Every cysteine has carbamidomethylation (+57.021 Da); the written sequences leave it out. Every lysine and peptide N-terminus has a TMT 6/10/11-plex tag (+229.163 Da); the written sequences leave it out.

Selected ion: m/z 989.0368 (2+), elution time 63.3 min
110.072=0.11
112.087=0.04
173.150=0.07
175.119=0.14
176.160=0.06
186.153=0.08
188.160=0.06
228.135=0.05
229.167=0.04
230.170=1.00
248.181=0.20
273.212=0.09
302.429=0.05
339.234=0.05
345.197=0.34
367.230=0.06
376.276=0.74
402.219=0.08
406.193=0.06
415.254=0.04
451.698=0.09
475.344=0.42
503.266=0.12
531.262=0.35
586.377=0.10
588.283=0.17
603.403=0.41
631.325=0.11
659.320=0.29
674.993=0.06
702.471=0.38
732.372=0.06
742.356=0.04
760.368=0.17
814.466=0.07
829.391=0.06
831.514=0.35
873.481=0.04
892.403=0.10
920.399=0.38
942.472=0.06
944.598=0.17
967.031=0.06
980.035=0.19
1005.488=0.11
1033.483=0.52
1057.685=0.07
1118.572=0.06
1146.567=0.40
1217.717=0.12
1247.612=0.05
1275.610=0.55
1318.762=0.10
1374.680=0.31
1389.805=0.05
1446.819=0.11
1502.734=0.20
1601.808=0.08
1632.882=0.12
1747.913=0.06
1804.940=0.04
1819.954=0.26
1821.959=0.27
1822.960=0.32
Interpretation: DGEGATCLIEVQVK [very strong, 99%]
Mods: only the fixed ones
Precursor mass error: -3.2 ppm
Intensity explained: 78%
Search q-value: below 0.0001
Measured neutral mass: 1976.059 Da
Residues the ladder does not order: none
Annotated peaks: 376.276 is y_1 | 475.344 is y_2 | 603.403 is y_3 | 702.471 is y_4 | 831.514 is y_5 | 944.598 is y_6 | 1057.685 is y_7 | 1217.717 is y_8 | 1318.762 is y_9 | 1389.805 is y_10 | 1446.819 is y_11 | 1632.882 is y_13 | 345.197 is b_1 | 402.219 is b_2 | 531.262 is b_3 | 588.283 is b_4 | 659.320 is b_5 | 760.368 is b_6 | 920.399 is b_7 | 1033.483 is b_8 | 1146.567 is b_9 | 1275.610 is b_10 | 1374.680 is b_11 | 1502.734 is b_12 | 1601.808 is b_13 | 586.377 is y_3-NH3 | 742.356 is b_6-H2O | 503.266 is a_3 | 631.325 is a_5 | 732.372 is a_6 | 892.403 is a_7 | 1005.488 is a_8 | 1118.572 is a_9 | 1247.612 is a_10 | 980.035 is precursor-H2O 2+ | 228.135 is internal VQ | 230.170 is cleaved tag

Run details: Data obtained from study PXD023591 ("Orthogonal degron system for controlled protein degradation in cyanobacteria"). Sample from Synechococcus elongatus PCC 7942 = FACHB-805. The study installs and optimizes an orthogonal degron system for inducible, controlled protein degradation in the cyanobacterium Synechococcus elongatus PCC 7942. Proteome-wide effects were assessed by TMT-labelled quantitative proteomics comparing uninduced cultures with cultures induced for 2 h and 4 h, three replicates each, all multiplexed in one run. For digestion, trypsin was used.